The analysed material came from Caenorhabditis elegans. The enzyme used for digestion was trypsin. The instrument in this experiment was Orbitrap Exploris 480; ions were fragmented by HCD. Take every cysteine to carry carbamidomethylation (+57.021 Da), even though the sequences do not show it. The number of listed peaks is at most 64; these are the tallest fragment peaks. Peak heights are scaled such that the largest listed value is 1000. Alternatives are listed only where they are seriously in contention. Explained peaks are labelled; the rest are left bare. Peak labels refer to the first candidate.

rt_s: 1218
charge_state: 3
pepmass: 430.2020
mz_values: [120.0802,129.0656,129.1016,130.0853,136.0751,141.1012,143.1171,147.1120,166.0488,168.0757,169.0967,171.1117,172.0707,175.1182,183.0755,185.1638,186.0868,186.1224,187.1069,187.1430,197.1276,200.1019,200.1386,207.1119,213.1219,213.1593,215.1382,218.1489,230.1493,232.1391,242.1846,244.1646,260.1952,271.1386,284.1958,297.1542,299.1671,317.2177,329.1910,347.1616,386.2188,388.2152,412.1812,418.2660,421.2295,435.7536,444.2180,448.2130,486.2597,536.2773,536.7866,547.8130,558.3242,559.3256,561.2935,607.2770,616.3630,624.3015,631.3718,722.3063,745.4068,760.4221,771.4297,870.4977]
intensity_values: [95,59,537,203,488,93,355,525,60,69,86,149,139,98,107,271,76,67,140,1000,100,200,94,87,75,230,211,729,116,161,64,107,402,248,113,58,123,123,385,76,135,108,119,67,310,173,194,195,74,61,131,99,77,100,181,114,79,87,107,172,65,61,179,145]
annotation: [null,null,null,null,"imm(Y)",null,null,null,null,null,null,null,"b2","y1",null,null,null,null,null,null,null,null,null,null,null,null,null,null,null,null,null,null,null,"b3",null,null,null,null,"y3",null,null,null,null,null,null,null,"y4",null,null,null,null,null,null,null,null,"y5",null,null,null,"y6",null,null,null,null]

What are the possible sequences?
NGVPAQDYDGPR
Estimated confidence: very high

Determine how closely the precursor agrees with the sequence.
m/z calculated: 430.2021. Resulting error: -0.2 ppm.

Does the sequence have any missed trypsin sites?
It has none.

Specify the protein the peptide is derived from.
Protein disulfide-isomerase (pdi-3, G5ED07), residues 103 to 114.